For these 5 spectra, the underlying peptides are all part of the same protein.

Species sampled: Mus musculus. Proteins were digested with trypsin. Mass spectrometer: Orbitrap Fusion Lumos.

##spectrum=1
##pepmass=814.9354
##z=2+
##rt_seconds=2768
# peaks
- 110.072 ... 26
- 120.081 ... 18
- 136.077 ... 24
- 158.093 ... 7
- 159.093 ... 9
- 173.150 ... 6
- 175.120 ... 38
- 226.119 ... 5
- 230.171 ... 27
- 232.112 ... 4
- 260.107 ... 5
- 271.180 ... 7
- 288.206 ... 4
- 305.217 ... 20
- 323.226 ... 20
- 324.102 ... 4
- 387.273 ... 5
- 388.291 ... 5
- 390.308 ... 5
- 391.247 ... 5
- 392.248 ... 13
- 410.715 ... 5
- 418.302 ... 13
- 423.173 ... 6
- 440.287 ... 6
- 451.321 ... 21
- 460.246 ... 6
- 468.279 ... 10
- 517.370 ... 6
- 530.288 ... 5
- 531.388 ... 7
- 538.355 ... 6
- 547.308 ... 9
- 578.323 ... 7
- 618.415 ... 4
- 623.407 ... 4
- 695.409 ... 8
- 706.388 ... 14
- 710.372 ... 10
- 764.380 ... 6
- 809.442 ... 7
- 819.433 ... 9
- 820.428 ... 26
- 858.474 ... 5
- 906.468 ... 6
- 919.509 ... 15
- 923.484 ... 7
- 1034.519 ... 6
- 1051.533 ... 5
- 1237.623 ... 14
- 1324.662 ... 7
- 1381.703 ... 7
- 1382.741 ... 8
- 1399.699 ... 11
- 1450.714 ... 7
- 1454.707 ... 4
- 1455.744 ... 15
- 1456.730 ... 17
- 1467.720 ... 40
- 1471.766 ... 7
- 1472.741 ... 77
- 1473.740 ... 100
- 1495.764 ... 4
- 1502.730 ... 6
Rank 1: (+304.21)-SWQNVYC(+57.02)VLR, confident
Annotation:
immonium Y 136.077
y1-NH3+ 158.093
immonium W 159.093
y1+ 175.120
y2-NH3+ 271.180
y2+ 288.206
intact tag 305.217
y3+ 387.273
b1+ 392.248
int. VYC(+57.02) 423.173
y4-NH3+ 530.288
y4+ 547.308
b2+ 578.323
b3+ 706.388
y5+ 710.372
y6+ 809.442
b4+ 820.428
y7-NH3+ 906.468
b5+ 919.509
y7+ 923.484
y8-NH3+ 1034.519
y8+ 1051.533
y9+ 1237.623
b8-NH3+ 1324.662

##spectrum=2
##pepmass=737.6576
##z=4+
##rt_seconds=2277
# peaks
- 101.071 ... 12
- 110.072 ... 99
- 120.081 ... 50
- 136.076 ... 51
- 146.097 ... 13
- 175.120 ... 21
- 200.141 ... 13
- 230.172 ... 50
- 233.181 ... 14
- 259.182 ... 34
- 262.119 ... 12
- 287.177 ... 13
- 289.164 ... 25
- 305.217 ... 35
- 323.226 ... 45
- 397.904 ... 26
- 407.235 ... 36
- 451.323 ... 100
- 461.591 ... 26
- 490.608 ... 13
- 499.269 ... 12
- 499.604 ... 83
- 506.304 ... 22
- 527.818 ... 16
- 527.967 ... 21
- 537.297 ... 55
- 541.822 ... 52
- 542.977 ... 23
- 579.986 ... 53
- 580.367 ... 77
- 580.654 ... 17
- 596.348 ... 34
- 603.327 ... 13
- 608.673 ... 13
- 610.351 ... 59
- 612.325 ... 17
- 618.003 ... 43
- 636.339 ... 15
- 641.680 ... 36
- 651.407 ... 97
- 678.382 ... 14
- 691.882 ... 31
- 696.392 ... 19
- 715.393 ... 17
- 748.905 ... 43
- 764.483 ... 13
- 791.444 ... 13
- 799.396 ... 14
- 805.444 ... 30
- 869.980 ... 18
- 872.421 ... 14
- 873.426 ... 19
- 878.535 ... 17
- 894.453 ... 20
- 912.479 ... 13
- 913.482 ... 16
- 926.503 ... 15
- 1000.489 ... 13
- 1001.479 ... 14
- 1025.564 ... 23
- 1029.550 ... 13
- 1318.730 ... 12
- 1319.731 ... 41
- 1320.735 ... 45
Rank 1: (+304.21)-K(+304.21)C(+57.02)NAHYNLQNAFNLAEK(+304.21), confident
Annotation:
immonium Q 101.071
immonium H 110.072
immonium F 120.081
immonium Y 136.076
int. FN 262.119
intact tag 305.217
b5+++ 407.235
y1+ 451.323
b6+++ 461.591
b7+++ 499.604
b3++ 506.304
b8+++ 537.297
b4++ 541.822
b9+++ 579.986
y2+ 580.367
b5++ 610.351
b10+++ 618.003
b11+++ 641.680
y3+ 651.407
b6++ 691.882
b7++ 748.905
y4+ 764.483
b8++ 805.444
y5+ 878.535
b10++ 926.503
y9-H2O+ 1320.735

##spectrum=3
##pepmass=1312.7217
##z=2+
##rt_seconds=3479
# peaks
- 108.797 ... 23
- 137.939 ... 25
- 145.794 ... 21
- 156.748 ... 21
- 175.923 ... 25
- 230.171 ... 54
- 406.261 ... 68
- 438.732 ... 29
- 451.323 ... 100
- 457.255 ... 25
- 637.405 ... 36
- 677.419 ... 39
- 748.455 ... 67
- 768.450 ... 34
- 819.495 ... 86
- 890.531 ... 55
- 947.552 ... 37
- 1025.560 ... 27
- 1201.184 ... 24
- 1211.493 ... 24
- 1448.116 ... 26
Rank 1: (+304.21)-TLGTAAAGPELAELQEMWK(+304.21), confident
Annotation:
b1+ 406.261
y1+ 451.323
y2+ 637.405
b4+ 677.419
b5+ 748.455
y3+ 768.450
b6+ 819.495
b7+ 890.531
b8+ 947.552
y5+ 1025.560

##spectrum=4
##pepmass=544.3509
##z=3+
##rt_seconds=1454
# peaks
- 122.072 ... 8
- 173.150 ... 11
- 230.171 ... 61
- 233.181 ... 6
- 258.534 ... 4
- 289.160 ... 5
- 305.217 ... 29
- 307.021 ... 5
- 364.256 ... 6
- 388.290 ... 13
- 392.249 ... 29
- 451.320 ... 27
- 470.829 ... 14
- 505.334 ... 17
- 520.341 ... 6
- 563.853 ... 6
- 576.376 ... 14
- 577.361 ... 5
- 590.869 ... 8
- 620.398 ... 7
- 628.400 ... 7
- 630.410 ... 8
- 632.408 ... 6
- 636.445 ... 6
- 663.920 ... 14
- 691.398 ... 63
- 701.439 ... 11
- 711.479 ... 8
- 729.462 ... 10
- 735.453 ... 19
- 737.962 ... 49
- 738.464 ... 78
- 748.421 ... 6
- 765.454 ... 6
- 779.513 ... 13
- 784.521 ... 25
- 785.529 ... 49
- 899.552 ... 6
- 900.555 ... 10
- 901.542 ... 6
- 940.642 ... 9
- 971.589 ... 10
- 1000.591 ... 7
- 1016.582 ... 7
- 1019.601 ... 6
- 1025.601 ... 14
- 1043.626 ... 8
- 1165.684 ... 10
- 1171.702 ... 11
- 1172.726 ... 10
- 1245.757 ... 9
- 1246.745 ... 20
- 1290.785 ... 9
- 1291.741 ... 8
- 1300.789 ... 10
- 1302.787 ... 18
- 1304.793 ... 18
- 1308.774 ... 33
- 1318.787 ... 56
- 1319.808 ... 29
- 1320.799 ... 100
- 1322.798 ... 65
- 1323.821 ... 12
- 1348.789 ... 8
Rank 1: (+304.21)-SLADGK(+304.21)K(+304.21), confident
Annotation:
intact tag 305.217
a1+ 364.256
b1+ 392.249
y1+ 451.320
y3++ 470.829
b2+ 505.334
y5++ 563.853
b3+ 576.376
b6++ 590.869
y6++ 620.398
b4+ 691.398
b5+ 748.421
y3+ 940.642

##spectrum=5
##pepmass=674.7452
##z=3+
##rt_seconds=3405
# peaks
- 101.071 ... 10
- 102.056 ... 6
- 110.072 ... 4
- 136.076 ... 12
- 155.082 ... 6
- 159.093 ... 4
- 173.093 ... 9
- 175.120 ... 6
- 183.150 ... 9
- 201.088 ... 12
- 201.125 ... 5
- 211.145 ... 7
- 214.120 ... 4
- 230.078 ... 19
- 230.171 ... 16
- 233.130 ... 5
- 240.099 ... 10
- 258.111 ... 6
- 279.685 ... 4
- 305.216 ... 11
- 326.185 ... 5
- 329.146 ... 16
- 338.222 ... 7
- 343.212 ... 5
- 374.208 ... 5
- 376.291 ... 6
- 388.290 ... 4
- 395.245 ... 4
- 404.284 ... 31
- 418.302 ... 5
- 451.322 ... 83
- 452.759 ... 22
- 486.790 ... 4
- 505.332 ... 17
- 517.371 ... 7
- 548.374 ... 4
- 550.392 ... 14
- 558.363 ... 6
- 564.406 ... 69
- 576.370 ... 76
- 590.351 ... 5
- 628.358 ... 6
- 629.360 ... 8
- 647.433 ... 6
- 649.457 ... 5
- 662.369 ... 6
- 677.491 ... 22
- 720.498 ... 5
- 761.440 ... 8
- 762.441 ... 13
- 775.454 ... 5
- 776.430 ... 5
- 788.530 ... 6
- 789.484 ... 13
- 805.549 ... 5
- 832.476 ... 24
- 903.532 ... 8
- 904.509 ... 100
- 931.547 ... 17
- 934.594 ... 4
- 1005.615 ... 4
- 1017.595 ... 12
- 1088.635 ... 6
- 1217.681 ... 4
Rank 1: (+304.21)-VTAVNDIAEQLLK(+304.21), confident
Annotation:
immonium Q 101.071
immonium E 102.056
int. TA-H2O 155.082
int. TA 173.093
int. AE 201.088
int. VN 214.120
int. ND 230.078
int. EQ-H2O 240.099
int. EQ 258.111
intact tag 305.216
int. VND 329.146
a1+ 376.291
b1+ 404.284
y1+ 451.322
b2+ 505.332
a3+ 548.374
b3-H2O+ 558.363
y2+ 564.406
b3+ 576.370
y3+ 677.491
y4-NH3+ 788.530
b5+ 789.484
y4+ 805.549
b6+ 904.509
y5+ 934.594
b7+ 1017.595
b8+ 1088.635
b9+ 1217.681
Another precursor seems to contribute: (+304.21)-LDELGVPLYAVVK(+304.21), charge 3, m/z 675.42; its peaks: y2+ 550.392, y3+ 649.457, b3+ 662.369, y4+ 720.498, b4+ 775.454, b5+ 832.476, b6+ 931.547

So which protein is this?
Spectrin beta chain (Sptbn2, Q68FG2).